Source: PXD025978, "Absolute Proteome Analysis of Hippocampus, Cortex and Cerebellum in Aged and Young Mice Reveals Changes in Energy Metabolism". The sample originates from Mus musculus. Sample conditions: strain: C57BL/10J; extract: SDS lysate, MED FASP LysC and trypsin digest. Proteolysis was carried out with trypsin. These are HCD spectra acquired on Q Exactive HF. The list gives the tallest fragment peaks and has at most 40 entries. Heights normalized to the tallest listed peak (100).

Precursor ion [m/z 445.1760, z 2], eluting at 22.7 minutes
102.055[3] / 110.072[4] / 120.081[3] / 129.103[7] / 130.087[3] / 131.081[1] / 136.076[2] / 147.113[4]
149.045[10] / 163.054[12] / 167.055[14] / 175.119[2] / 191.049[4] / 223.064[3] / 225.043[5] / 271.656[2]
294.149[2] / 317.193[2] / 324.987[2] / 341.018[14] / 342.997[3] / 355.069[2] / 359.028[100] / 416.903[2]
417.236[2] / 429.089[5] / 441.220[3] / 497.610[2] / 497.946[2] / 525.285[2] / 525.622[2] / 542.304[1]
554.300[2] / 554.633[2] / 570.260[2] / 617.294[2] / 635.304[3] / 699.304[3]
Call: SCEEFM[Oxidation]K
Confidence: 99%
Mods: oxidation on M6; Calculated mass: 888.3357 Da; Precursor mass error: +1.9 ppm; Intensity explained: 21%; Bonds covered: 5 of 6; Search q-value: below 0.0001; Source protein: Calbindin (Calb1, P12658); Protein positions: 99-105; Stretches of unproven order: S1-C2
Peak identities: a2 = 163.054; y1-H2O = 129.103; b2 = 191.049; y1 = 147.113; y1-NH3 = 130.087; immonium F = 120.081; y5-CH4SO = 635.304; y3 = 441.220; immonium E = 102.055; y5 = 699.304; y4 = 570.260; y2 = 294.149